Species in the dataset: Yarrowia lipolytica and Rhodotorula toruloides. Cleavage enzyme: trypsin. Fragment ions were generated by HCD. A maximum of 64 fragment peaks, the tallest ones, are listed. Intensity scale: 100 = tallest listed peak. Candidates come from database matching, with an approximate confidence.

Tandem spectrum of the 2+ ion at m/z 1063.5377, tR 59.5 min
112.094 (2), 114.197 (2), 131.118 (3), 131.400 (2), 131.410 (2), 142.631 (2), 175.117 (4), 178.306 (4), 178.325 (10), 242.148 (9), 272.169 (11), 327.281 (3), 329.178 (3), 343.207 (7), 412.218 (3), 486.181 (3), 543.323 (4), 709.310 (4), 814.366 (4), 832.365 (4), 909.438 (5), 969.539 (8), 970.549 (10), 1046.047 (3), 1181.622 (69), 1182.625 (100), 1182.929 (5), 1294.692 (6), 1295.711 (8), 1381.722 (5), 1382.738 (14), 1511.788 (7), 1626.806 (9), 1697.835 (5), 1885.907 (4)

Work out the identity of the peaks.
y(1) 175.117
y(2) 272.169
y(3) 343.207
y(5) 543.323
y(9) 969.539
y(11) 1181.622
y(12) 1294.692
y(13) 1381.722
b(2) 242.148
b(3) 329.178
b(8) 832.365
b(4)-H2O 412.218
b(8)-H2O 814.366
y(11) isotope 1182.625

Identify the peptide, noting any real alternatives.
* LQSTADESIPDGQQLSLAPR (99%)

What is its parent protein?
Coatomer subunit beta' (FGENESH: predicted gene_1.424, A0A0K3C6U5, Rhodotorula toruloides), residues 326 to 345; it is shared, with other genes numbering 3.

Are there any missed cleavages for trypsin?
No, none.

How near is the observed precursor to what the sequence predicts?
From the calculated m/z, 1063.5398, an error of -2.0 ppm follows.